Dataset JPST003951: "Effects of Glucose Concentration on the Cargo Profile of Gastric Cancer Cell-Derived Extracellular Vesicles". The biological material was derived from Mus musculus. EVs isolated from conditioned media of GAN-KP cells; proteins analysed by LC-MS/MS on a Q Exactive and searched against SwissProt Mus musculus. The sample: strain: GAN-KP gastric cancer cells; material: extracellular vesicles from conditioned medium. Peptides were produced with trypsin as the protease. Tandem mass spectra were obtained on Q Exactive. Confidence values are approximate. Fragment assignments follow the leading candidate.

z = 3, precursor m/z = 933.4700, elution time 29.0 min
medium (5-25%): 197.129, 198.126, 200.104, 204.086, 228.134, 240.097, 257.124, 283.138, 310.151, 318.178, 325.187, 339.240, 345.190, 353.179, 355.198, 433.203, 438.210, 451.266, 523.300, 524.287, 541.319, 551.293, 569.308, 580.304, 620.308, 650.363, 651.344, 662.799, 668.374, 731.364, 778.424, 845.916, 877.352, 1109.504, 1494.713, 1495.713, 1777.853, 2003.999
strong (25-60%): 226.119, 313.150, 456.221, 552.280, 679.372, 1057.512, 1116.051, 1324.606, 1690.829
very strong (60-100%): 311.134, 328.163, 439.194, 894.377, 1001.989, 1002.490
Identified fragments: 318.178: y3 +NGK | 433.203: y4 +D | 894.377: y8 | 1109.504: y10 +SK | 1324.606: y12 +SQ | 662.799: y12^2 | 1494.713: y14 +AV | 1690.829: y16 +PV | 845.916: y16^2 | 1777.853: y17 +S | 1001.989: y19^2 +PQ | 200.104: b2 +QA | 328.163: b3 +Q | 456.221: b4 +Q | 569.308: b5 +I | 668.374: b6 +V | 877.352: y8-NH3 | 1057.512: y20-NH3^2 | 310.151: b3-H2O | 311.134: b3-NH3 | 438.210: b4-H2O | 439.194: b4-NH3 | 551.293: b5-H2O | 552.280: b5-NH3 | 650.363: b6-H2O | 651.344: b6-NH3 | 778.424: b7-H2O | 197.129: int(PV) | 198.126: int(QP-CO) | 226.119: int(QP) | 228.134: int(VQ) | 257.124: int(QQ) | 313.150: int(PQS) | 325.187: int(VQP) | 355.198: int(SPVA) | 1002.490: y19^2 13C
Rank 1: QAQQIVQPQSPVAVSQSKPGC[Carbamidomethyl]FDNGK [0.99]
PTMs: carbamidomethylation on C21; Share of listed intensity explained: 83%; Bonds covered: 14 of 25; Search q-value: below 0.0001; Neutral mass: 2797.388 Da; Order not fixed by the main ion series: Q1-A2, P8-Q9, P11-V12, A13-V14, S15-Q16, S17-K18, P19-F22, N24-K26